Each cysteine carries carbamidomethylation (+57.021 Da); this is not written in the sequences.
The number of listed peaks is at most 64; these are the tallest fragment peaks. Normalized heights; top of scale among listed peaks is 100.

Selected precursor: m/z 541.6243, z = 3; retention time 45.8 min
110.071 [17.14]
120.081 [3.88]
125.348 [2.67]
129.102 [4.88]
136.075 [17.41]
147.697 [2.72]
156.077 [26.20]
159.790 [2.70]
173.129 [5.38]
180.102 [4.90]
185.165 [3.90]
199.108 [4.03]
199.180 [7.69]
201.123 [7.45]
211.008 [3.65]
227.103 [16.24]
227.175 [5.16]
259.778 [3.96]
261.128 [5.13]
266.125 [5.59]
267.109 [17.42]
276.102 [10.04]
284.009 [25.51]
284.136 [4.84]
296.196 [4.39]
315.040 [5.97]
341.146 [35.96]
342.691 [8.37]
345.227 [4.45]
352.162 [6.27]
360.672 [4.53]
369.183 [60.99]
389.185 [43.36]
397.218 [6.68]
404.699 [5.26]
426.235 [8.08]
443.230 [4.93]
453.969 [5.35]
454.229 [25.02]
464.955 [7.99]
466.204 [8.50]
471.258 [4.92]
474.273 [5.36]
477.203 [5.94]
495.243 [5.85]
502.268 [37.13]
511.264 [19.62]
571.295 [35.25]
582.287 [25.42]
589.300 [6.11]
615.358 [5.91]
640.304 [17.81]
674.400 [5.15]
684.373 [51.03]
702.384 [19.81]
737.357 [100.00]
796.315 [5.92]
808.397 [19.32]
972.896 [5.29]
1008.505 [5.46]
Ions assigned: 110.071 = immonium H, 156.077 = y1, 173.129 = int IS-CO, 199.108 = int PE-CO, 199.180 = int LI-CO, 201.123 = int IS, 227.103 = int PE, 227.175 = int LI, 261.128 = b2, 266.125 = y2-H2O, 267.109 = y2-NH3, 276.102 = int M(+15.99)Q, 284.136 = y2, 341.146 = int PEN, 360.672 = y6-NH3 2+, 369.183 = y6 2+, 389.185 = b3, 397.218 = y3, 404.699 = y7 2+, 454.229 = int PENL, 474.273 = a4, 502.268 = b4, 511.264 = y4, 582.287 = int PENLQ, 615.358 = b5, 640.304 = y5, 684.373 = b6-H2O, 702.384 = b6, 737.357 = y6, 808.397 = y7, 1008.505 = y9
Likeliest peptide: IM(+15.99)QLISIAPENLQH
Confidence: 99%
Share of listed intensity explained: 74% | Source protein: Fanconi anemia group D2 protein (FANCD2, Q9BXW9) | Location: 196-209 | Species: Homo sapiens | Precursor neutral mass: 1621.851 Da

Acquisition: The sample was taken from Homo sapiens. Fragmentation by HCD.